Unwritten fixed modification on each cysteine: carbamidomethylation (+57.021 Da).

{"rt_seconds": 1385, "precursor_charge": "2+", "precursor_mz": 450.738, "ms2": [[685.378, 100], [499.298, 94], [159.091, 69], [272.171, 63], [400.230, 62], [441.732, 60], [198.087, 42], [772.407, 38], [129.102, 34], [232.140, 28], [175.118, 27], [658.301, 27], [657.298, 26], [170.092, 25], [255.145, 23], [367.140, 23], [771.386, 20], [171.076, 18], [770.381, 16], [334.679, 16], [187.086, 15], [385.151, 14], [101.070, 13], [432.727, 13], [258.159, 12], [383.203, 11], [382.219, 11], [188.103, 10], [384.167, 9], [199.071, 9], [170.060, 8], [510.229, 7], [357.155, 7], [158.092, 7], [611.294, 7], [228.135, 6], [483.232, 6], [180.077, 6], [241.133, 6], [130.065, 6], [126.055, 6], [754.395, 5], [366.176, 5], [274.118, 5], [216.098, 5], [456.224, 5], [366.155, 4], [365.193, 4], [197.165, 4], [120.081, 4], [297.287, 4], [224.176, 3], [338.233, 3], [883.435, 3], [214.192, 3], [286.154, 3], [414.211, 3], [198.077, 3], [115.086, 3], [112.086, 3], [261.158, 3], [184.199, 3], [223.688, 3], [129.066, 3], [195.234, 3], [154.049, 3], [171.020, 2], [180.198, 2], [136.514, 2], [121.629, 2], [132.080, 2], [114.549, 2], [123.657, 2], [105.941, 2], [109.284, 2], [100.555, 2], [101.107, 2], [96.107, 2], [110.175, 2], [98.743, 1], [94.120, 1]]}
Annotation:
ion	m/z
y1	175.118
y2	272.171
y3	400.230
y4	499.298
y5	685.378
y6	772.407
b2	216.098
y1-17	158.092
y2-17	255.145
y3-18	382.219
y3-17	383.203
y5-17^2	334.679
y6-18	754.395
b2-18	198.087
b2-17	199.071
b3-18	384.167
b3-17	385.151
b4-18	483.232
b5-18	611.294
a1	101.070
a2	188.103
prec-18^2	441.732
int VQ	228.135
int WV-28	258.159
int SW	274.118
int WV	286.154
int WVQ	414.211
immonium R-17	112.086
immonium W	159.091
Call: QSWVQPR, 0.99
Modifications: none | Monoisotopic mass: 899.4613 Da | Bond coverage: 6 of 6 | From protein: Conserved repeat domain protein (Fjoh_3952, A5FCV7) | Position in protein: 332-338 | Species: Flavobacterium johnsoniae | Measured neutral mass: 899.461 Da | Order not fixed by the main ion series: none

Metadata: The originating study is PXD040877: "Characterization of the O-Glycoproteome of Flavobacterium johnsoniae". The sample analysed here came from Flavobacterium johnsoniae UW101. The sample: strain: UW101; extract: SDS-PAGE gel bands, trypsin digest. Digested with trypsin. The measurements were made on Orbitrap Fusion Lumos.